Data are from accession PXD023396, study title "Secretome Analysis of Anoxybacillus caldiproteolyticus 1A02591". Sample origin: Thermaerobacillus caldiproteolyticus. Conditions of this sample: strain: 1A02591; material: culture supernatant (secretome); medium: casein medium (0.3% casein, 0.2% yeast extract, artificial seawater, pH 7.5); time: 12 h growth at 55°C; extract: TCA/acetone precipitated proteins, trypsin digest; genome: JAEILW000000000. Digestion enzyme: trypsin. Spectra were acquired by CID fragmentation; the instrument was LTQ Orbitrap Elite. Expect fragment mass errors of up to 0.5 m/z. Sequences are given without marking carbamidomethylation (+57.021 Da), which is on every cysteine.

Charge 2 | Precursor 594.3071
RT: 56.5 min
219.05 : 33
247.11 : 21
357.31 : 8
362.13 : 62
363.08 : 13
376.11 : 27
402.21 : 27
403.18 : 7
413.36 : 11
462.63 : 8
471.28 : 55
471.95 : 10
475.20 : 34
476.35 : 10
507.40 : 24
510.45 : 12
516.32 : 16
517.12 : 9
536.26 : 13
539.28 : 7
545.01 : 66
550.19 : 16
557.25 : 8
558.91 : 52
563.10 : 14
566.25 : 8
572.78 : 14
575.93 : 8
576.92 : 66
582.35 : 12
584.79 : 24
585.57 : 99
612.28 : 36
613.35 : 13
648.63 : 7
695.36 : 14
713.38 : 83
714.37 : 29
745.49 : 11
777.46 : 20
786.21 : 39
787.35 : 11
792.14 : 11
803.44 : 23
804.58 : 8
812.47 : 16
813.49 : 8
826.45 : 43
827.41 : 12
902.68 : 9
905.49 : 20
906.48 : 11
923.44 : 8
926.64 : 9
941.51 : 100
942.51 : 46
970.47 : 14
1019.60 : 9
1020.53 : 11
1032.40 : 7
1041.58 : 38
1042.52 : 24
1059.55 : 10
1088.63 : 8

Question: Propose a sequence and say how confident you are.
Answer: VFDLTHVNDK (confident, 99%)

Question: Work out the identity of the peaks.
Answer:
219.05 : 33 [a2]
247.11 : 21 [b2]
357.31 : 8 [?]
362.13 : 62 [b3]
363.08 : 13 [b3+i]
376.11 : 27 [y3]
402.21 : 27 [?]
403.18 : 7 [?]
413.36 : 11 [?]
462.63 : 8 [?]
471.28 : 55 [y8(2+)]
471.95 : 10 [?]
475.20 : 34 [y4 or b4]
476.35 : 10 [?]
507.40 : 24 [?]
510.45 : 12 [?]
516.32 : 16 [?]
517.12 : 9 [?]
536.26 : 13 [?]
539.28 : 7 [?]
545.01 : 66 [y9(2+)]
550.19 : 16 [?]
557.25 : 8 [?]
558.91 : 52 [?]
563.10 : 14 [?]
566.25 : 8 [?]
572.78 : 14 [?]
575.93 : 8 [?]
576.92 : 66 [?]
582.35 : 12 [?]
584.79 : 24 [?]
585.57 : 99 [p-18(2+)]
612.28 : 36 [y5]
613.35 : 13 [y5+i]
648.63 : 7 [?]
695.36 : 14 [b6-18 or y6-18]
713.38 : 83 [y6 or b6]
714.37 : 29 [?]
745.49 : 11 [?]
777.46 : 20 [?]
786.21 : 39 [?]
787.35 : 11 [?]
792.14 : 11 [?]
803.44 : 23 [?]
804.58 : 8 [?]
812.47 : 16 [b7]
813.49 : 8 [b7+i]
826.45 : 43 [y7]
827.41 : 12 [y7+i]
902.68 : 9 [?]
905.49 : 20 [?]
906.48 : 11 [?]
923.44 : 8 [y8-18]
926.64 : 9 [?]
941.51 : 100 [y8]
942.51 : 46 [y8+i]
970.47 : 14 [?]
1019.60 : 9 [?]
1020.53 : 11 [?]
1032.40 : 7 [?]
1041.58 : 38 [b9]
1042.52 : 24 [b9+i]
1059.55 : 10 [?]
1088.63 : 8 [y9]

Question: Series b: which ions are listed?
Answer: b2, b3, b7 and b9.

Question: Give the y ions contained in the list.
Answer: y3, y5, y7, y8 and y9.

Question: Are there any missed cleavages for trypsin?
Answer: There are none.